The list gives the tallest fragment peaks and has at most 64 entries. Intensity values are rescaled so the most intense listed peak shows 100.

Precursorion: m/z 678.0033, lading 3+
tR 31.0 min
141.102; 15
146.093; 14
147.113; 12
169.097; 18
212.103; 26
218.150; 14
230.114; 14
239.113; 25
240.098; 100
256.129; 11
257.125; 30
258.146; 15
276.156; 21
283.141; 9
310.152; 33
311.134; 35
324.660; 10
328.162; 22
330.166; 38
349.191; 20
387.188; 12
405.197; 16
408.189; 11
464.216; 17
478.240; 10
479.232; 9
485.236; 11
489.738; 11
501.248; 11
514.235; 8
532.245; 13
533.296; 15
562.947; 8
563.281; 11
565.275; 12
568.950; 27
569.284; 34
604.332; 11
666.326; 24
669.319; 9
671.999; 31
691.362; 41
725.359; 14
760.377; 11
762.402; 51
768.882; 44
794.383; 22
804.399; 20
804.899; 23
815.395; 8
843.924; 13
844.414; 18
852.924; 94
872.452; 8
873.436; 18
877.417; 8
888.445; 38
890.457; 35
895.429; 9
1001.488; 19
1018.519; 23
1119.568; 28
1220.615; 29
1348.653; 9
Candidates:
1. QQAPASTQTTQQASAKEEK, probability 0.99
Theoretical neutral mass: 2030.9869 Da
Intensity explained: 84%
Backbone bonds with an ion: 16 of 18
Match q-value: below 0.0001
Observed mass: 2030.988 Da
Assignments: 240.098: b2-NH3 | 852.924: y16++ | 762.402: y7 | 768.882: y14++ | 691.362: y6 | 888.445: y17++ | 890.457: y8 | 311.134: b3-NH3 | 569.284: y16+++ 13C | 310.152: b3-H2O | 671.999: parent-H2O+++ | 257.125: b2 | 1220.615: y11 | 1119.568: y10 | 568.950: y16+++ | 212.103: internal-TQ-H2O | 239.113: b2-H2O | 666.326: b7-H2O | 1018.519: y9 | 804.899: y15++ 13C | 794.383: b8-H2O | 328.162: b3 | 276.156: y2 | 804.399: y15++ | 1001.488: y9-NH3 | 169.097: internal-AP | 873.436: y8-NH3 | 844.414: y16-NH3++ | 405.197: y3 | 533.296: y4 | 258.146: y2-H2O | 141.102: internal-AP-CO | 725.359: y13++ | 230.114: internal-TQ | 843.924: y16-H2O++ | 147.113: y1 | 565.275: b6-H2O | 387.188: y3-H2O | 604.332: y5 | 408.189: b4-NH3 | 485.236: internal-PASTQ | 501.248: y9-NH3++ | 256.129: internal-PAS | 478.240: b5-H2O | 895.429: b9-H2O | 479.232: b5-NH3 | 872.452: y8-H2O

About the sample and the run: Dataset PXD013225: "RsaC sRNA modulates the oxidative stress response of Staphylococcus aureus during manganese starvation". The biological material was derived from Staphylococcus aureus. Sample details: material: cytoplasmic proteins; method: label-free nanoLC-MS/MS. Proteins were proteolysed with trypsin.